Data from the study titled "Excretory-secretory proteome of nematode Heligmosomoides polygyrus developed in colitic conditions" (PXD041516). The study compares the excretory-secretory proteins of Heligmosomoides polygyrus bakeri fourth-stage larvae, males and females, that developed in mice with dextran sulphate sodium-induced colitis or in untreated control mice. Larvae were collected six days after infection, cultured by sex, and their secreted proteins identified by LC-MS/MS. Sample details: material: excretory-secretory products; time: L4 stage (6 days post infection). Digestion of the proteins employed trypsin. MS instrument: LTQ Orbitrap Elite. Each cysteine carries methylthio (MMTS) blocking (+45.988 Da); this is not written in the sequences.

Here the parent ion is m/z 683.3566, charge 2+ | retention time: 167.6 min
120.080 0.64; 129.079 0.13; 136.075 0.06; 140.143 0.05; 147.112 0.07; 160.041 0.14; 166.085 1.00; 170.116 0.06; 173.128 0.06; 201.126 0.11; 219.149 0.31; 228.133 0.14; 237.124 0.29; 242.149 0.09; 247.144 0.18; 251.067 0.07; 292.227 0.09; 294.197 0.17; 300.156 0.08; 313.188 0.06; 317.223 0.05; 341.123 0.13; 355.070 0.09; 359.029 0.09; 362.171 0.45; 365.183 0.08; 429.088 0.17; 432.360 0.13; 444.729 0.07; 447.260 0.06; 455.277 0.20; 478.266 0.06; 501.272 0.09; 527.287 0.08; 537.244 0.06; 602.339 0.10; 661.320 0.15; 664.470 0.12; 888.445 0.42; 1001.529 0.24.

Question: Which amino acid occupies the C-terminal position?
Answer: Phenylalanine (F)

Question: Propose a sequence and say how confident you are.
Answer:
#1 VFDIGELNLAGAF, probability 0.99

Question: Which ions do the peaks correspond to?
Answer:
m/z 120.080: imm F
m/z 166.085: y1
m/z 219.149: a2
m/z 228.133: int(LN)
m/z 237.124: y2
m/z 242.149: int(LAG)
m/z 247.144: b2
m/z 300.156: int(IGE)
m/z 313.188: int(LAGA)
m/z 362.171: b3
m/z 365.183: y4
m/z 478.266: y5
m/z 661.320: b6
m/z 888.445: b8
m/z 1001.529: b9

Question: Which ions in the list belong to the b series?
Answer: b2, b3, b6, b8 and b9.

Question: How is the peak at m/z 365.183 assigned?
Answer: mz=365.183; ion=y4; description=the last 4 residues (AGAF), charge 1+

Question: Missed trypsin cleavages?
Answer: None.

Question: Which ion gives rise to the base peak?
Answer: m/z 166.085: y1, the last residue (F), charge 1+.